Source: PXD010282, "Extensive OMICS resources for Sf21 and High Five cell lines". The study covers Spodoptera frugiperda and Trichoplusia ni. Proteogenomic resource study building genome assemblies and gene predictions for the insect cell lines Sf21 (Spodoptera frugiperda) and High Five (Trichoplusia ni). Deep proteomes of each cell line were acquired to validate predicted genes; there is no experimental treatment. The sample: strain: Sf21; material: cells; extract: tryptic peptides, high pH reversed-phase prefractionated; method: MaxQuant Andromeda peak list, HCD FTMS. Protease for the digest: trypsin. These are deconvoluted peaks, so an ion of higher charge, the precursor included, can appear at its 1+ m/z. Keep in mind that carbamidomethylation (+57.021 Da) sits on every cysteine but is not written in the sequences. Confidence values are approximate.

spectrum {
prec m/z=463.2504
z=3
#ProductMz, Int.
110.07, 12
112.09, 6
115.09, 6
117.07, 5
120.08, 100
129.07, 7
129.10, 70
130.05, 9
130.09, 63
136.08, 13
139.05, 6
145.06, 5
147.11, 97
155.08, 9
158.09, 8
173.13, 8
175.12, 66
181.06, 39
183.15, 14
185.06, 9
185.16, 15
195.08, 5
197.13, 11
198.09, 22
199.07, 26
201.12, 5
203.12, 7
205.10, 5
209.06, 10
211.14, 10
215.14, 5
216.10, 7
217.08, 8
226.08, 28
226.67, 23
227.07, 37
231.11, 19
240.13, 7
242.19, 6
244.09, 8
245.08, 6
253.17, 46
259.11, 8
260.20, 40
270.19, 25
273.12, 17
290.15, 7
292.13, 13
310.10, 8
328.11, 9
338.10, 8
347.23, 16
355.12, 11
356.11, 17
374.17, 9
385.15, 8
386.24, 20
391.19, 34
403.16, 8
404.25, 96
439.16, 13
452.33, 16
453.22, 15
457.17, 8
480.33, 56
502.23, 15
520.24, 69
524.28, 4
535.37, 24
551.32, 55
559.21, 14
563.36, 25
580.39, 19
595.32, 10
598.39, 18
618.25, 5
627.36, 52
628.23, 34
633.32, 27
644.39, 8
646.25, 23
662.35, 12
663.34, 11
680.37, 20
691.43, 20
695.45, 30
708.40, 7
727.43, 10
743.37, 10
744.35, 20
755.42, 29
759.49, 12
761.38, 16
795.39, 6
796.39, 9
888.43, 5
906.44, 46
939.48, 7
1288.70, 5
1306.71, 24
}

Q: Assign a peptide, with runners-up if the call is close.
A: IRPLM[+15.9949]QLETDR (confidence 99%)

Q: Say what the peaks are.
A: 175.12 -> y1, 290.15 -> y2, 391.19 -> y3, 520.24 -> y4, 633.32 -> y5, 761.38 -> y6, 270.19 -> b2, 480.33 -> b4, 627.36 -> b5, 755.42 -> b6, 158.09 -> y1-NH3, 273.12 -> y2-NH3, 374.17 -> y3-NH3, 502.23 -> y4-H2O, 743.37 -> y6-H2O, 744.35 -> y6-NH3, 253.17 -> b2-NH3, 563.36 -> b5-CH4SO, 691.43 -> b6-CH4SO, 452.33 -> a4, 727.43 -> a6, 112.09 -> imm. R-NH3

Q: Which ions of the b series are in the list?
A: b2, b4, b5 and b6.